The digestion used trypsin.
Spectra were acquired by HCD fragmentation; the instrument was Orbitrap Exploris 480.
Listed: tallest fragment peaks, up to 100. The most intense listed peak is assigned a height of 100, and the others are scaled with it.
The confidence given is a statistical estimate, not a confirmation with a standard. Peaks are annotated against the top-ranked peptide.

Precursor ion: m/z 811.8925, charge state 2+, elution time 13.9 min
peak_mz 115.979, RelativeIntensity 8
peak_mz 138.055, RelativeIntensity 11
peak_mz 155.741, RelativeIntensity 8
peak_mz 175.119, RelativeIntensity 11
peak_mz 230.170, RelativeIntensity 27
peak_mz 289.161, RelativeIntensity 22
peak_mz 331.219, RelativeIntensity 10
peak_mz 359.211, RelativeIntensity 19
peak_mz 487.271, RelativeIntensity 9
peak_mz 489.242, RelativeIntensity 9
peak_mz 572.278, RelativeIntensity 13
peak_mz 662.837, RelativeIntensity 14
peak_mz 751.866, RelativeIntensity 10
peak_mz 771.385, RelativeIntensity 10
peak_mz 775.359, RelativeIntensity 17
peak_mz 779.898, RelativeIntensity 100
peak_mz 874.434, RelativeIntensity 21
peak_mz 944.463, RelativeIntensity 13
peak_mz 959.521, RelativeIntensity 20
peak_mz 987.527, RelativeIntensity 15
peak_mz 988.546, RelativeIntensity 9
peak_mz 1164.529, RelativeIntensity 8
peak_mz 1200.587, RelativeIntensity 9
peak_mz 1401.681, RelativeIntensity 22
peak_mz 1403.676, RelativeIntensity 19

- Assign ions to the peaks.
  175.119 [y1+ +R]; 289.161 [y2+ +N]; 489.242 [y4+ +AE]; 359.211 [b1+ +[+229.1629]-E]; 487.271 [b2+ +Q]; 775.359 [b4+ +QC[+57.0215]]; 874.434 [b5+ +V]; 572.278 [y5-CH4SO+]; 944.463 [y8-CH4SO+]; 331.219 [a1+]; 779.898 [prec-CH4SO++]; 230.170 [whole tag]

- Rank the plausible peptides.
  [+229.1629]-EQQC[+57.0215]VIM[+15.9949]AENR [very strong, 99%]

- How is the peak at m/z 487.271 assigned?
  The m/z 487.271 peak is b2+, meaning the first 2 residues (EQ), charge 1+.